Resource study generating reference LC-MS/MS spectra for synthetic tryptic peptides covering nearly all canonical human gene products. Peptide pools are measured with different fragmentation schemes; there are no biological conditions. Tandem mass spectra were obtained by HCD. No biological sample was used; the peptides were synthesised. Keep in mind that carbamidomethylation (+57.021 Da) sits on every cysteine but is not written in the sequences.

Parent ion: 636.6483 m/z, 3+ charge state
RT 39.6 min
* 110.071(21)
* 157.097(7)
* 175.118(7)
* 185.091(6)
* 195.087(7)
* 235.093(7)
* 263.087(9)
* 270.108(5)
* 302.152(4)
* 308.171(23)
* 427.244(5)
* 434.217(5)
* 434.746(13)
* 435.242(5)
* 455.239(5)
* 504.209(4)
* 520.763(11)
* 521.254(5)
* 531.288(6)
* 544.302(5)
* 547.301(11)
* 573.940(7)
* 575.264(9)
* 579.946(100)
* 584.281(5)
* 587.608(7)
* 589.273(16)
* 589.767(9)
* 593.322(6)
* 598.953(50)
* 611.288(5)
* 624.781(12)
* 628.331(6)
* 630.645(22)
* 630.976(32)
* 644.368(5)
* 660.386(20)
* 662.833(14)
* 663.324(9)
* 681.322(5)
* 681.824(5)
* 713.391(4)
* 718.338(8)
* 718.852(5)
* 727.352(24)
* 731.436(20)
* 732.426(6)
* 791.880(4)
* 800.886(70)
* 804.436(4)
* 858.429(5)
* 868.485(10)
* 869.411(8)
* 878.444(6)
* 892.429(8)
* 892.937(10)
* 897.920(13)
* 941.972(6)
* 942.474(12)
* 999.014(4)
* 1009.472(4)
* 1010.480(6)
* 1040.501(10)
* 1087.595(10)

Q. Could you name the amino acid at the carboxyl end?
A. Arginine (R)

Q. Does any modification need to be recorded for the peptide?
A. Nope.

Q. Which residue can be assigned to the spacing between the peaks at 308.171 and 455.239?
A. The spacing comes out at 147.068. That corresponds to phenylalanine (F), residue mass 147.068.

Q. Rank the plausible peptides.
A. IGHFEFHGDHALLCVR, 99%

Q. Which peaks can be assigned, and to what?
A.
- y1, 175.118
- y3, 434.217
- y4, 547.301
- y5, 660.386
- y7, 868.485
- y7^2, 434.746
- y9^2, 520.763
- y11^2, 662.833
- y12^2, 727.352
- y13^2, 800.886
- y14^2, 869.411
- y14^3, 579.946
- y15^2, 897.920
- y15^3, 598.953
- b3, 308.171
- b4, 455.239
- b5, 584.281
- b11^2, 624.781
- b12^2, 681.322
- y12-H2O^2, 718.338
- y13-H2O^2, 791.880
- a4, 427.244
- prec-H2O^3, 630.645
- prec-NH3^3, 630.976
- internal GH, 195.087
- immonium H, 110.071
- b12^2+i, 681.824